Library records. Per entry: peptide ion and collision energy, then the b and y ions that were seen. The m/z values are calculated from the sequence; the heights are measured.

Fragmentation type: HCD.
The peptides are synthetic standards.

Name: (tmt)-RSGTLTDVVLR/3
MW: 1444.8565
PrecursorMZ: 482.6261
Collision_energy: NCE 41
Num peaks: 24
175.119 41 y1+
193.639 5 b1++
237.155 1 b2++
265.666 2 b3++
288.203 8 y2+
316.190 5 b4++
372.732 2 b5++
386.271 1 b1+
387.271 12 y3+
423.256 3 b6++
480.769 100 b7++
486.340 32 y4+
530.303 14 b8++
530.803 6 y10++
579.838 3 b9++
601.367 19 y5+
631.372 3 b4+
702.414 20 y6+
744.457 1 b5+
815.499 4 y7+
960.531 17 b7+
973.568 2 y9+
1059.600 3 b8+
1060.600 5 y10+

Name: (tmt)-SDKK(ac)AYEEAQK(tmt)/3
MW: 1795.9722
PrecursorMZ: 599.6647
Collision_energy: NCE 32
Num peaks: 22
252.671 5 y2++
288.189 6 y3++
365.718 29 b4++
376.276 88 y1+
401.237 48 b5++
482.769 20 b6++
498.764 3 y6++
504.334 90 y2+
547.290 18 b7++
560.324 28 b3+
575.371 100 y3+
611.811 13 b8++
647.330 7 b9++
704.414 81 y4+
730.430 34 b4+
801.467 58 b5+
833.457 50 y5+
964.530 14 b6+
996.520 33 y6+
1067.557 9 y7+
1093.573 6 b7+
1222.615 3 b8+

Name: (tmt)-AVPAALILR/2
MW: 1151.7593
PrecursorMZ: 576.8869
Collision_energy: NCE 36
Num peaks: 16
175.119 52 y1+
288.203 5 y2+
301.207 69 b1+
377.253 3 y7++
400.276 63 b2+
401.287 6 y3+
514.371 2 y4+
568.366 14 b4+
585.408 4 y5+
639.403 57 b5+
656.445 4 y6+
752.487 66 b6+
753.498 100 y7+
852.567 24 y8+
865.571 28 b7+
978.655 11 b8+

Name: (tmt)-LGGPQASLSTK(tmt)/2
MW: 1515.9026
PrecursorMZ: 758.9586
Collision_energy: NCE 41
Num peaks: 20
343.254 99 b1+
376.276 87 y1+
400.276 95 b2+
457.297 99 b3+
477.323 62 y2+
554.350 10 b4+
564.355 100 y3+
677.440 46 y4+
682.409 89 b5+
753.446 63 b6+
764.472 72 y5+
835.509 48 y6+
840.478 66 b7+
953.562 23 b8+
963.567 8 y7+
1040.594 20 b9+
1060.620 23 y8+
1117.641 15 y9+
1141.641 6 b10+
1174.663 35 y10+